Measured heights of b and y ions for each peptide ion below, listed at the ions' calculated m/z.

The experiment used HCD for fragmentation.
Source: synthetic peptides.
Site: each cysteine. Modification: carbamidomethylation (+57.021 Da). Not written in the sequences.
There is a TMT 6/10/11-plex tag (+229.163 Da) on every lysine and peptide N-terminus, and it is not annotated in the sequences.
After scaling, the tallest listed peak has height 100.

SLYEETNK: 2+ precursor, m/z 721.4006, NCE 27
(317.20 77) b1
(376.28 62) y1
(430.29 86) b2
(490.32 42) y2
(591.37 86) y3
(593.35 61) b3
(720.41 100) y4
(849.45 55) y5
(851.43 57) b5
(952.48 14) b6
(1012.51 56) y6
(1066.53 15) b7
(1125.60 37) y7

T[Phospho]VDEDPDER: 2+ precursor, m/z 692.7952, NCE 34
(175.12 15) y1
(304.16 100) y2
(411.18 9) b1
(510.25 1) b2
(516.24 93) y4
(625.28 7) b3
(631.27 3) y5
(754.32 4) b4
(760.31 7) y6
(869.35 27) b5
(875.34 3) y7
(974.41 4) y8
(1081.43 8) b7

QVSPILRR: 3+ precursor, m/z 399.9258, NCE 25
(166.11 2) y2^2
(175.12 100) y1
(222.66 10) y3^2
(327.72 58) y5^2
(331.22 12) y2
(358.23 58) b1
(371.24 16) y6^2
(420.77 20) y7^2
(444.30 44) y3
(457.30 85) b2
(512.33 90) b7^2
(544.33 97) b3
(557.39 13) y4
(654.44 32) y5
(741.47 6) y6
(754.47 18) b5
(840.54 4) y7
(867.55 8) b6

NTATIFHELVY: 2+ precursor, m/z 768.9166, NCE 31
(281.15 1) y2
(445.26 1) b2
(507.78 32) b7^2
(516.30 2) b3
(572.30 100) b8^2
(617.35 9) b4
(628.85 40) b9^2
(660.34 1) y5
(678.38 9) b10^2
(730.43 20) b5
(877.50 39) b6
(1014.56 2) b7

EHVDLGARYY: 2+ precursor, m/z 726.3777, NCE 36
(182.08 4) y1
(345.14 7) y2
(359.21 37) b1
(412.23 4) b5^2
(440.74 21) b6^2
(476.26 3) b7^2
(496.27 37) b2
(501.25 4) y3
(547.27 3) y9^2
(554.31 19) b8^2
(572.28 3) y4
(595.34 14) b3
(629.30 9) y5
(635.84 4) b9^2
(710.37 78) b4
(742.39 100) y6
(823.45 11) b5
(857.42 20) y7
(880.47 13) b6
(951.51 8) b7
(956.48 16) y8
(1093.54 28) y9

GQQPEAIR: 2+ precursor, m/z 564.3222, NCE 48
(175.12 100) y1
(287.19 29) b1
(288.20 8) y2
(359.24 28) y3
(415.25 60) b2
(543.31 93) b3
(585.34 17) y5
(640.36 4) b4
(713.39 2) y6
(769.40 23) b5
(840.44 4) b6
(841.45 4) y7

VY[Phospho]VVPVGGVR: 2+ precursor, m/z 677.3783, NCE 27
(175.12 40) y1
(329.24 43) b1
(331.21 11) y3
(388.23 28) y4
(572.27 7) b2
(584.35 66) y6
(671.34 18) b3
(683.42 11) y7
(770.41 100) b4
(782.49 7) y8
(966.53 29) b6
(1023.55 9) b7
(1025.52 27) y9
(1179.64 22) b9